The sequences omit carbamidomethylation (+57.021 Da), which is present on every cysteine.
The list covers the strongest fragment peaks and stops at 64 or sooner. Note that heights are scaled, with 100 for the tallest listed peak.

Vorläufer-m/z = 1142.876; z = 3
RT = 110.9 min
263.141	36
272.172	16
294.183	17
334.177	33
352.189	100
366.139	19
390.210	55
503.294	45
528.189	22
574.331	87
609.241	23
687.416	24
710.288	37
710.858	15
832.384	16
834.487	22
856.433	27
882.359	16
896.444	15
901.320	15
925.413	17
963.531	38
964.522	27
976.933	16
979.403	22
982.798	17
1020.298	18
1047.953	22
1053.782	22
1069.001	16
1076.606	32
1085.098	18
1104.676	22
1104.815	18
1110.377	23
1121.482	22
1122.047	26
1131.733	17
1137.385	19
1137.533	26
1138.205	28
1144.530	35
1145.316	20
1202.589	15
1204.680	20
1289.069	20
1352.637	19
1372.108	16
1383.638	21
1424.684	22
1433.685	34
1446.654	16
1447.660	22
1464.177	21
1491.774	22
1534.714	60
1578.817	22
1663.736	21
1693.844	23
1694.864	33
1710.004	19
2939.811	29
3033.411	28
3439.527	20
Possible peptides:
  NGNAHNPSWAAGGDSILADSGTEQLEFIALSQR	fairly confident
Modified residues: none | Theoretical neutral mass: 3425.6236 Da | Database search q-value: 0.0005 | Protein match: Mannosyl-oligosaccharide 1,2-alpha-mannosidase MNS1 (MNS1, Q9C512) | Residues: 230-262 | Protein's organism: Arabidopsis thaliana
Fragment ions:
263.141	36 "unknown"
272.172	16 "unknown"
294.183	17 "unknown"
334.177	33 "unknown"
352.189	100 "unknown"
366.139	19 "unknown"
390.210	55 "y3+"
503.294	45 "y4+"
528.189	22 "unknown"
574.331	87 "y5+"
609.241	23 "unknown"
687.416	24 "y6+"
710.288	37 "b15-NH3++"
710.858	15 "unknown"
832.384	16 "unknown"
834.487	22 "y7+"
856.433	27 "unknown"
882.359	16 "unknown"
896.444	15 "unknown"
901.320	15 "unknown"
925.413	17 "unknown"
963.531	38 "y8+"
964.522	27 "unknown"
976.933	16 "unknown"
979.403	22 "unknown"
982.798	17 "unknown"
1020.298	18 "unknown"
1047.953	22 "unknown"
1053.782	22 "unknown"
1069.001	16 "unknown"
1076.606	32 "y9+"
1085.098	18 "unknown"
1104.676	22 "unknown"
1104.815	18 "unknown"
1110.377	23 "unknown"
1121.482	22 "unknown"
1122.047	26 "unknown"
1131.733	17 "unknown"
1137.385	19 "unknown"
1137.533	26 "unknown"
1138.205	28 "unknown"
1144.530	35 "unknown"
1145.316	20 "unknown"
1202.589	15 "unknown"
1204.680	20 "y10+"
1289.069	20 "unknown"
1352.637	19 "unknown"
1372.108	16 "unknown"
1383.638	21 "unknown"
1424.684	22 "unknown"
1433.685	34 "unknown"
1446.654	16 "unknown"
1447.660	22 "unknown"
1464.177	21 "unknown"
1491.774	22 "y13+"
1534.714	60 "unknown"
1578.817	22 "y14+"
1663.736	21 "unknown"
1693.844	23 "y15+"
1694.864	33 "unknown"
1710.004	19 "unknown"
2939.811	29 "unknown"
3033.411	28 "unknown"
3439.527	20 "unknown"

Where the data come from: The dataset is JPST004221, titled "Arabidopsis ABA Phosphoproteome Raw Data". In terms of species, the sample is from Arabidopsis thaliana. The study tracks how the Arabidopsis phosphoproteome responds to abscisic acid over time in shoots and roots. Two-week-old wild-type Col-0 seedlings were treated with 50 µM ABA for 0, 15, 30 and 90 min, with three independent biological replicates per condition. Recorded for this sample: strain: Col-0; genotype: wild type; material: root; treatment: abscisic acid (ABA); dose: 50 µM; time: 0 min; extract: phosphopeptide enrichment (HAMMOC). Proteins were proteolysed with trypsin. Fragment spectra were generated by HCD and measured on Q Exactive.